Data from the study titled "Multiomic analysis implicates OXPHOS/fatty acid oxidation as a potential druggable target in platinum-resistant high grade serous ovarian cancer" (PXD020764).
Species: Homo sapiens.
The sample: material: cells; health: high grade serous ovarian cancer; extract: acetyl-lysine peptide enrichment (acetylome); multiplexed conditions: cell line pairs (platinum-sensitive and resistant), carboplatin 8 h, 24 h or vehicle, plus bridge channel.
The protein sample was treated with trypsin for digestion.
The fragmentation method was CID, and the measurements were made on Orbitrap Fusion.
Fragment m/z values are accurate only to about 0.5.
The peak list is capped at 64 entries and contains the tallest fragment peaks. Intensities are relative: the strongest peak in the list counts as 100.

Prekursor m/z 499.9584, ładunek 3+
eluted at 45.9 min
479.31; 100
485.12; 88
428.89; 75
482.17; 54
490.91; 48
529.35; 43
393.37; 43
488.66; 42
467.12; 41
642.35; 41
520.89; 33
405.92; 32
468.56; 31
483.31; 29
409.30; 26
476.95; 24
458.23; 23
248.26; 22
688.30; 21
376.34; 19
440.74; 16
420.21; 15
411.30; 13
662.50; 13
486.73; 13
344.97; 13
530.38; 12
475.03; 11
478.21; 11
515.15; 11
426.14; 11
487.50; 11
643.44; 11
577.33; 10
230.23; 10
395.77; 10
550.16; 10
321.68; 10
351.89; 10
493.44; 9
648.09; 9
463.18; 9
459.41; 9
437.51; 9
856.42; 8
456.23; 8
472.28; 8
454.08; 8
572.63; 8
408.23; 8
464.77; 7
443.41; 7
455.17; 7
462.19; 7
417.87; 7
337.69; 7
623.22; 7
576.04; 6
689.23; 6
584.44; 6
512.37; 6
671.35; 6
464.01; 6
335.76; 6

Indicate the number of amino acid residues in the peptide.
Length: 11 residues.

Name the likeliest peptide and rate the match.
[TMT6plex]-EQSNPALAIK[Acetyl]R
Posterior probability: 0.99

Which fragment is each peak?
b7^2	485.12
b6^2	428.89
y4	529.35
b5^2	393.37
y5	642.35
b8^2	520.89
y7^2	405.92
y3	458.23
b4	688.30
b10^2	662.50
y4 iso1	530.38
y5 iso1	643.44
b9^2	577.33
y5^2	321.68
y8^2	463.18
y3 iso1	459.41
b6	856.42
b4 iso1	689.23
b4-NH3	671.35